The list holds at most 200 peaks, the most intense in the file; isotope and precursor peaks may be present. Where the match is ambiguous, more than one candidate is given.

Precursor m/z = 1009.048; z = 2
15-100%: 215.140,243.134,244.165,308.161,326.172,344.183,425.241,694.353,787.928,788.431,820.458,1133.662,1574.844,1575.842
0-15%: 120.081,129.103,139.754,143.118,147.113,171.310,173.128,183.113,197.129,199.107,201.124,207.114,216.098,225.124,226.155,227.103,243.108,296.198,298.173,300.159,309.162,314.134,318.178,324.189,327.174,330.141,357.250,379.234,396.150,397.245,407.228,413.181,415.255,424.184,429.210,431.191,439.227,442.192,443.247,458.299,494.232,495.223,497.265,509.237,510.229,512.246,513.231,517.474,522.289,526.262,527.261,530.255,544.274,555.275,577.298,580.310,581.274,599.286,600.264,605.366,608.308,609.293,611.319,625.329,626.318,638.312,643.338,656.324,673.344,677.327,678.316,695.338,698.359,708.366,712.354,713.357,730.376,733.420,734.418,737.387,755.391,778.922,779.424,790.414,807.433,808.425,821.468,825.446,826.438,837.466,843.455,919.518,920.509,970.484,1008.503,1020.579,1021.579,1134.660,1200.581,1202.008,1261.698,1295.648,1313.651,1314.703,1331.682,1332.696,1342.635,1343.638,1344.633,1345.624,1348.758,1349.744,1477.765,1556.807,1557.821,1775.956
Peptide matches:
#1 EITVPESQLTVSQFTLPK, 0.99
PTMs: none
Elemental formula: C91H149N21O30
Calculated monoisotopic mass: 2016.0779 Da
Explained intensity: 61%
Species: Homo sapiens
Measured neutral mass: 2016.081 Da
Residues whose order the peaks leave open: E1-I2, P5-E6
Explained peaks:
mz,ion
120.08,imm(F)
129.10,y1-18
147.11,y1
173.13,internal TV-28
183.11,internal TV-18
197.13,internal VP
199.11,internal PE-28
201.12,internal TV
215.14,a2
216.10,internal SQ
225.12,b2-18
226.16,y2-18
227.10,internal PE
243.13,b2
244.17,y2
314.13,internal PES
326.17,b3-18
327.17,b3-18 13C
344.18,b3
357.25,y3
415.26,a4
425.24,b4-18
442.19,internal PESQ
443.25,b4
458.30,y4
522.29,b5-18
555.28,internal PESQL
605.37,y5
656.32,internal PESQLT
733.42,y6
734.42,y6 13C
778.92,y14-18^2
779.42,y14-18^2 13C
787.93,y14^2
788.43,y14^2 13C
820.46,y7
821.47,y7 13C
837.47,y15^2
919.52,y8
1020.58,y9
1021.58,y9 13C
1133.66,y10
1134.66,y10 13C
1261.70,y11
1348.76,y12
1557.82,y14-17
1574.84,y14
1575.84,y14 13C

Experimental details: The sample analysed here came from Homo sapiens. MS2 fragmentation method: HCD.